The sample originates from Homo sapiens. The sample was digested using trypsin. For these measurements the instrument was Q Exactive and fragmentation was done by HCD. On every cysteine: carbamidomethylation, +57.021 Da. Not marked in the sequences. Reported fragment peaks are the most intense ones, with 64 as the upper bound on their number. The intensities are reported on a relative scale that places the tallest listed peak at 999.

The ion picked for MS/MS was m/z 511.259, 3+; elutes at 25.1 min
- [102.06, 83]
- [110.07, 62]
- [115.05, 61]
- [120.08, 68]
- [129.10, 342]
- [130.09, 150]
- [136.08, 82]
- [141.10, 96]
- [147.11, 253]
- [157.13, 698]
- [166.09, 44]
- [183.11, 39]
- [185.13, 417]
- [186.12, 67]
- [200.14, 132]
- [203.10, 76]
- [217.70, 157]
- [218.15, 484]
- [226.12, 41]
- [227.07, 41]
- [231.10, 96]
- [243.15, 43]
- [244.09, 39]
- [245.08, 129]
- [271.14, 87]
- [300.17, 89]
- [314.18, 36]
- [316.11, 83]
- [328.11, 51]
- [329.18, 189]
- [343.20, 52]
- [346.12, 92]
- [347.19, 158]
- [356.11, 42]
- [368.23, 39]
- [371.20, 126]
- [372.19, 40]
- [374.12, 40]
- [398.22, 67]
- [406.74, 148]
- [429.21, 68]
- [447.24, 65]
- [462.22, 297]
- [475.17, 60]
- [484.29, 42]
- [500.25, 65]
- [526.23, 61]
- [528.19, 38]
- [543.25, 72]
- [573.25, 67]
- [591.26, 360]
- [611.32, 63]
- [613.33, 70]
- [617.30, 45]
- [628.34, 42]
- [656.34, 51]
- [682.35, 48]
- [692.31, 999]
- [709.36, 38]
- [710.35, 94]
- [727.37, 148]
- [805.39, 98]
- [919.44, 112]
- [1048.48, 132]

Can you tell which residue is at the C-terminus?
Lysine, i.e. K.

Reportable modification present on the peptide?
Yes. To report: a diglycine remnant of ubiquitin on K4.

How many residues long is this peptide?
Residues: 13.

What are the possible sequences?
LAGK[GG]ENITEDEAK
How sure: firm
Next best: none found

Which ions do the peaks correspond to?
102.06 imm(E), 129.10 y1-H2O, 130.09 y1-NH3, 147.11 y1, 157.13 a2, 185.13 b2, 200.14 y2-H2O, 203.10 internal TE-CO, 218.15 y2, 227.07 internal ED-H2O, 231.10 internal TE, 244.09 internal EN, 245.08 internal ED, 300.17 internal GK[GG], 316.11 internal DEA, 328.11 internal TED-H2O, 329.18 y3-H2O, 346.12 internal TED, 347.19 y3, 356.11 internal EDE-H2O, 371.20 internal AGK[GG], 372.19 internal K[GG]E, 374.12 internal EDE, 429.21 internal GK[GG]E, 462.22 y4, 475.17 internal TEDE, 484.29 b4, 500.25 internal AGK[GG]E, 543.25 internal GK[GG]EN, 573.25 y5-H2O, 591.26 y5, 613.33 b5, 692.31 y6, 709.36 b6-H2O, 710.35 b6-NH3, 727.37 b6, 805.39 y7, 919.44 y8, 1048.48 y9

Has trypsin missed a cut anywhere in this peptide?
No site was missed.